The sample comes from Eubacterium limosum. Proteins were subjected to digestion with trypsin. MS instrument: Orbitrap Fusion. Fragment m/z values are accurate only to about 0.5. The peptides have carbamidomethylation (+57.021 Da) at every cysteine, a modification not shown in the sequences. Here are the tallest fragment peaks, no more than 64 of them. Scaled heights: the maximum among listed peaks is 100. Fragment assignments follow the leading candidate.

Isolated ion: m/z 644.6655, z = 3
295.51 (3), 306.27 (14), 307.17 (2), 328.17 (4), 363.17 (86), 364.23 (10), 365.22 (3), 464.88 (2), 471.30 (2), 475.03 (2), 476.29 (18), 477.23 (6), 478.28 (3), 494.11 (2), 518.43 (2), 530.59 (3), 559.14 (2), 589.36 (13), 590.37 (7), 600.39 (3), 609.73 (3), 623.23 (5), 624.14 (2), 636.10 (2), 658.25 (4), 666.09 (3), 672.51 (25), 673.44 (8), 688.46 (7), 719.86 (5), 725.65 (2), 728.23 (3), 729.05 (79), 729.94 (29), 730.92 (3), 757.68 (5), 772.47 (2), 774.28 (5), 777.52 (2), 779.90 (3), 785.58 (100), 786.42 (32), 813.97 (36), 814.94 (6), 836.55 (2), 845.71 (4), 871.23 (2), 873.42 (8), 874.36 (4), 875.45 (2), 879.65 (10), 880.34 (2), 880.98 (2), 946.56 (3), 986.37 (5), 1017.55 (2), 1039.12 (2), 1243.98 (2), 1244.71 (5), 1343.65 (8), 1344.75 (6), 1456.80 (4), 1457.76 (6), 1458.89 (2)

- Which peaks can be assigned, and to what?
  306.27 -> y2 +MR, 363.17 -> y3 +G, 476.29 -> y4 +L, 589.36 -> y5 +I, 688.46 -> y6 +V, 946.56 -> y8 +EE, 666.09 -> y12 2+, 779.90 -> y14 2+ +DL, 774.28 -> b7, 873.42 -> b8 +V, 986.37 -> b9 +I, 1244.71 -> b11 +EE, 1343.65 -> b12 +V, 672.51 -> b12 2+, 1456.80 -> b13 +I, 729.05 -> b13 2+, 785.58 -> b14 2+ +L, 813.97 -> b15 2+ +G, 879.65 -> b16 2+ +M, 471.30 -> b4-H2O, 719.86 -> b13-H2O 2+, 364.23 -> y3 isotope, 477.23 -> y4 isotope, 874.36 -> b8 isotope, 1344.75 -> b12 isotope

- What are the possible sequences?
  LEMDLGDVIEEVILGMR
Estimated probability: 99%